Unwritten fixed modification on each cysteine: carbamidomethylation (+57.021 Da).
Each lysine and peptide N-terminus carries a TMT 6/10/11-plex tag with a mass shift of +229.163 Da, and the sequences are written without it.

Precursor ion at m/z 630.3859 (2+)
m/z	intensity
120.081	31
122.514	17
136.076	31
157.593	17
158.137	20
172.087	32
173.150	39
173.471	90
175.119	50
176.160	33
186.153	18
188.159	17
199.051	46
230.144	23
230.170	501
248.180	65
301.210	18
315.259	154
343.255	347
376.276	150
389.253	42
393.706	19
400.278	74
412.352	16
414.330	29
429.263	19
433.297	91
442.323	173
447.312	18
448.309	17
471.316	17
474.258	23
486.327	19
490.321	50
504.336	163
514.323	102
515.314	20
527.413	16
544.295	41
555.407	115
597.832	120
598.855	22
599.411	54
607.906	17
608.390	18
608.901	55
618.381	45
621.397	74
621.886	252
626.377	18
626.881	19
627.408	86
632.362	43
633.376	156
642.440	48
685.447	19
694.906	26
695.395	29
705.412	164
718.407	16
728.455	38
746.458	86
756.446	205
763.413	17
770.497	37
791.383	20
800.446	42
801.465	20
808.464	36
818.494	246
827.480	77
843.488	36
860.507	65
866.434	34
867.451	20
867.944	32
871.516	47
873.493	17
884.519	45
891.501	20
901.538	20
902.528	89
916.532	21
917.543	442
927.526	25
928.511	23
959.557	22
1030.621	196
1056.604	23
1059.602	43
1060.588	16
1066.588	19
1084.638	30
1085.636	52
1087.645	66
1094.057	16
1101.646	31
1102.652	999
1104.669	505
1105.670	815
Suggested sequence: LGNLEAGK (prob. 90%)
PTMs: only the fixed ones
Monoisotopic mass: 1258.7651 Da
Precursor mass error: -6.2 ppm
Protein: SAM domain-containing protein (CHLRE_10g419950v5, A0A2K3D937)
Position in protein: 246-253
Protein's organism: Chlamydomonas reinhardtii
Residues the ladder does not order: none
Peak annotations: y1 = 376.276, y2 = 433.297, y3 = 504.336, y4 = 633.376, y5 = 746.458, y6 = 860.507, y7 = 917.543, b1 = 343.255, b2 = 400.278, b3 = 514.323, b4 = 627.408, b5 = 756.446, b6 = 827.480, b7 = 884.519, y5-H2O = 728.455, y6-NH3 = 843.488, a1 = 315.259, a3 = 486.327, a4 = 599.411, precursor-NH3 2+ = 621.886, whole tag = 230.170
Probably mixed in: LVLSQNK [z=2] - b2 = 442.323, y2 = 490.321, b3 = 555.407, y3 = 618.381, b4 = 642.440, y4 = 705.412, b5 = 770.497, y5 = 818.494

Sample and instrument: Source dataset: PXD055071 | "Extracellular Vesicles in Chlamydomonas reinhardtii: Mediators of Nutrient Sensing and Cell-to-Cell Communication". Sample species: Chlamydomonas reinhardtii. Recorded for this sample: material: extracellular vesicles from culture medium. Peptides were produced with trypsin as the protease. Spectra from Orbitrap Fusion, fragmentation method HCD.